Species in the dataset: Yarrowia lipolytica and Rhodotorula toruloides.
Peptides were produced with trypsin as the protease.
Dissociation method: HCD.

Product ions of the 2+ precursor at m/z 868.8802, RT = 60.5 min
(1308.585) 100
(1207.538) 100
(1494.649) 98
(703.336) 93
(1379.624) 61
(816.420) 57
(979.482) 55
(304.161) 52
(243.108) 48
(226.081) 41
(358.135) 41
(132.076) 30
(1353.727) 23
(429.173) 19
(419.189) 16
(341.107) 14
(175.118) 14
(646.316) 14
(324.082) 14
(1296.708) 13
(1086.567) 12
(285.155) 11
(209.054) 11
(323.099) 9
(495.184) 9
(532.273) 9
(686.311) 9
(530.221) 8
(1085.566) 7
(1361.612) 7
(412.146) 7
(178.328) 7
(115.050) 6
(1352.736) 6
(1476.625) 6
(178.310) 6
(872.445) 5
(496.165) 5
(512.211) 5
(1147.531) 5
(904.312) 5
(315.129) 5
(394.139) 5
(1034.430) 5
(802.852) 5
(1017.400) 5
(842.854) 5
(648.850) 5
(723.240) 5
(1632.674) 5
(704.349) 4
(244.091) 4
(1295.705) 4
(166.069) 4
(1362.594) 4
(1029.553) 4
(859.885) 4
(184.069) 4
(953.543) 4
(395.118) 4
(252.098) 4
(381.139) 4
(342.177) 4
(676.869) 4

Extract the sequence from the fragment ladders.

The precursor at m/z 868.8802, charge 2+, has a neutral mass of 1735.746 Da.

y ions: C-terminus first, starting mass water plus a proton (19.018):
y1 175.118: +156.100 = R
y2 304.161: +129.043 = E
y3 419.189: +115.028 = D
y4 532.273: +113.084 = L/I
y5 646.316: +114.043 = N
y6 703.336: +57.020 = G
y7 816.420: +113.084 = L/I
y8 979.482: +163.062 = Y
y9 1207.538: +228.056 = C(+125.05)
y10 1308.585: +101.047 = T
y11 1379.624: +71.039 = A
y12 1494.649: +115.025 = D
Spacing between the final y ion and MH+: 242.10 = a gap that fits N + Q (order open)

The b series is read from the N-terminus and starts from a proton (1.007):
b2 243.108: +242.101 = a gap that fits N + Q (order open)
b3 358.135: +115.027 = D
b4 429.173: +71.038 = A
b5 530.221: +101.048 = T
b 1034.430: +504.209 = residues left unassigned

So far the sequence reads (242.101 Da)DATC[Nethylmaleimide]YLGNLDER, with masses in place of the unread parts. L stands for leucine or isoleucine, which have the same mass.

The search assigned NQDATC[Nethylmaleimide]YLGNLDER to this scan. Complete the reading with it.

NQ accounts for the 242.101 gap (calc. 242.102).
Total: 1735.747 Da calculated, 1735.746 Da from the precursor.

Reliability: very high
Fragment assignments:
175.12	y1
226.08	b2-NH3
243.11	b2
244.09	QD internal
285.16	LGN internal
304.16	y2
315.13	QDA internal
341.11	b3-NH3
358.14	b3
412.15	b4-NH3
419.19	y3
429.17	b4
512.21	b5-H2O
530.22	b5
532.27	y4
646.32	y5
686.31	y6-NH3
703.34	y6
802.85	y13-H2O++
816.42	y7
904.31	b7-NH3
979.48	y8
1017.40	b8-NH3
1034.43	b8
1207.54	y9
1308.59	y10
1361.61	y11-H2O
1362.59	y11-NH3
1379.62	y11
1494.65	y12